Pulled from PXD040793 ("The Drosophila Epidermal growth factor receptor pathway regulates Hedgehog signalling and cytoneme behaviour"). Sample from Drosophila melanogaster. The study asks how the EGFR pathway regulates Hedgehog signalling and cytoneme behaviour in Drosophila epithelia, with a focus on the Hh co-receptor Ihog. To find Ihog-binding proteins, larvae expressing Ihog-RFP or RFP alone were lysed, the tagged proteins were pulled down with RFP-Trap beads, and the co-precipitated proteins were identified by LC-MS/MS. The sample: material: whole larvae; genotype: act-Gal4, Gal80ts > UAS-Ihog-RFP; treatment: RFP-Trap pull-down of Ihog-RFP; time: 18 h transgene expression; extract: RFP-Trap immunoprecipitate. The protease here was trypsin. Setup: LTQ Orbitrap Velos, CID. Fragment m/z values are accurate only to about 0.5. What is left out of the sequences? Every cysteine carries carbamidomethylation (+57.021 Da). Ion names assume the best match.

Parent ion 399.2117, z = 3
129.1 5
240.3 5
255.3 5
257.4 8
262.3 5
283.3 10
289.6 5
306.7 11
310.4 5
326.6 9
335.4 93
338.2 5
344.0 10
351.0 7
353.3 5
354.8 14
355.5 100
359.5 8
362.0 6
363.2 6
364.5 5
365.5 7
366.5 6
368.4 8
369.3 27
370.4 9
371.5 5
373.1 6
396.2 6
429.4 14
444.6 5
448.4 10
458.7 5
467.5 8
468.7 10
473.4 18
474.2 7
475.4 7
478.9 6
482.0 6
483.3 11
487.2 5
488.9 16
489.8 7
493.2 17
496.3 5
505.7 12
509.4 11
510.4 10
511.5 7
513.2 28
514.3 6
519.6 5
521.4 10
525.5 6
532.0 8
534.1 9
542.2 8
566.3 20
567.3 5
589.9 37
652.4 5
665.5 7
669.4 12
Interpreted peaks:
y4 513.2
y5(2+) +V 306.7
y6 +G 669.4
y6(2+) 335.4
y8(2+) +II 448.4
y9(2+) +D 505.7
b6-18 566.3
y4 isotope 514.3
b6-18 isotope 567.3
Peptide: QGDIIGVNHSR
Estimated probability: 99%
Monoisotopic mass: 1194.6105 Da; Precursor error: +2.3 ppm; Backbone bonds with an ion: 5 of 10; From protein: Probable arginine--tRNA ligase, cytoplasmic (ArgRS, Q9VXN4); Organism: Drosophila melanogaster; Neutral mass: 1194.613 Da